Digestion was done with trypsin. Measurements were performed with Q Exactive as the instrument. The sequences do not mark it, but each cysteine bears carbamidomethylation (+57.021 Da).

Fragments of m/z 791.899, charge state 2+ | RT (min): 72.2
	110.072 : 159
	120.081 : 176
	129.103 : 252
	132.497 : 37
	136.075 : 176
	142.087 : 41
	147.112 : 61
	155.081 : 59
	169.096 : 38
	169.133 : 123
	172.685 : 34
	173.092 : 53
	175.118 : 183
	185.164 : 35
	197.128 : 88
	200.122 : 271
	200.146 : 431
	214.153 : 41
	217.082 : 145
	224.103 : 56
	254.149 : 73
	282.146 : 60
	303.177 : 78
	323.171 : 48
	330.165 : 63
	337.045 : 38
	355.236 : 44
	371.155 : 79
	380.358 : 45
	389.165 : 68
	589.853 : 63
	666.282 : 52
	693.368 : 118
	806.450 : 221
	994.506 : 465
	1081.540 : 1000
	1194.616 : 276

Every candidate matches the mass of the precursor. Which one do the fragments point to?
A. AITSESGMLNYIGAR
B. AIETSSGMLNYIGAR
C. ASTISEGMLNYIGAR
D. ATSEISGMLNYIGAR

Answer: D (ATSEISGMLNYIGAR). The matched b and y ions number 6 for A, 6 for B, 5 for C and 9 for D.

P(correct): 99%
Marked peaks:
175.118  y1
303.177  y3
693.368  y6
806.450  y7
994.506  y9
1081.540  y10
1194.616  y11
173.092  b2
389.165  b4
155.081  b2-H2O
371.155  b4-H2O
217.082  int(SE)
330.165  int(SEI)
136.075  Y immonium